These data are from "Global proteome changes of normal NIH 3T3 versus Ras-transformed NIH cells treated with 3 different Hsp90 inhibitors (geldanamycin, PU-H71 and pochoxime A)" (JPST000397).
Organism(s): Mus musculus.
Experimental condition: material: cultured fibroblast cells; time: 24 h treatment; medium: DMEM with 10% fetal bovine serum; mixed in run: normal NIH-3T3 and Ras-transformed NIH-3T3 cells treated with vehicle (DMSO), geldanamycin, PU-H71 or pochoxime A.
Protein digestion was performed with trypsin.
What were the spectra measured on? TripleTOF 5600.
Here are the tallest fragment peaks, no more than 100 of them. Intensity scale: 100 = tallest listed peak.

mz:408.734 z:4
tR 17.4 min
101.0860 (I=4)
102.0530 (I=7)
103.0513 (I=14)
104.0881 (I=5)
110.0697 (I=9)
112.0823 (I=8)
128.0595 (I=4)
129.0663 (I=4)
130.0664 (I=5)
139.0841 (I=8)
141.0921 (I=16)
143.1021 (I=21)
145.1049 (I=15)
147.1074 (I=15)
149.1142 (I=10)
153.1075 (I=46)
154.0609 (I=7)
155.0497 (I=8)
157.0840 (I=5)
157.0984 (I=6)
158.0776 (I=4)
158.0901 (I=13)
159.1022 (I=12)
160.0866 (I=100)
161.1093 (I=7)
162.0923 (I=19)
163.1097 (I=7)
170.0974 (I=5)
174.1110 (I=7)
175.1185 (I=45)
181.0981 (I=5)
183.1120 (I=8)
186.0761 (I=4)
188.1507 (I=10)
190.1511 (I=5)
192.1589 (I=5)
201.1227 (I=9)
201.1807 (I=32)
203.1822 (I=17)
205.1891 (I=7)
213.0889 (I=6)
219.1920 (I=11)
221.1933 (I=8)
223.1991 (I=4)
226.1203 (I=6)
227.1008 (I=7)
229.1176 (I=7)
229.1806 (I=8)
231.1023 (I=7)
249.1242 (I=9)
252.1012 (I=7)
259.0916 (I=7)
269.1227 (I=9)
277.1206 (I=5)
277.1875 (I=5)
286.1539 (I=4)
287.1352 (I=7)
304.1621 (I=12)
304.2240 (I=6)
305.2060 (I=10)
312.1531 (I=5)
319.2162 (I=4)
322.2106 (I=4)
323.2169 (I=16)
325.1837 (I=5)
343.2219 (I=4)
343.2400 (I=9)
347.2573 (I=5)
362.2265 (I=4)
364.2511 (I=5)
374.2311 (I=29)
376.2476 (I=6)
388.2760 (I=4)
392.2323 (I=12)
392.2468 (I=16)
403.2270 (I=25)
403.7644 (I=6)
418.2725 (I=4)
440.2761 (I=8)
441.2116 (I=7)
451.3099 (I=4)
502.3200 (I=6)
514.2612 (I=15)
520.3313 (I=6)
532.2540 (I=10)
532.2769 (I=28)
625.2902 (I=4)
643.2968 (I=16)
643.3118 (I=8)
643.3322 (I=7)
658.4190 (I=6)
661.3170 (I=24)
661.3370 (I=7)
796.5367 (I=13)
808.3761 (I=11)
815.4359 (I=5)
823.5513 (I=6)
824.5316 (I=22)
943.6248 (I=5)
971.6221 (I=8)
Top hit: [+304.2054]-SK[+304.2054]FEEVER 99%
Molecular formula: C58[13C]14H118N18[15N]2O22; Matched intensity: 25%; Bonds covered: 7 of 7; Protein match: Glucosidase 2 subunit beta (Prkcsh, O08795); Residues: 368-375; Organism: Mus musculus; Neutral mass: 1630.907 Da
Interpreted peaks: 175.1185 -> y1; 532.2769 -> y4; 403.2270 -> y3; 661.3170 -> y5; 824.5316 -> b2; 392.2468 -> b1; 514.2612 -> y4-H2O; 796.5367 -> a2; 158.0901 -> y1-NH3; 304.1621 -> y2; 808.3761 -> y6; 971.6221 -> b3; 643.3118 -> y5-H2O; 287.1352 -> y2-NH3; 403.7644 -> b2-H2O²⁺; 364.2511 -> a1; 943.6248 -> a3; 286.1539 -> y2-H2O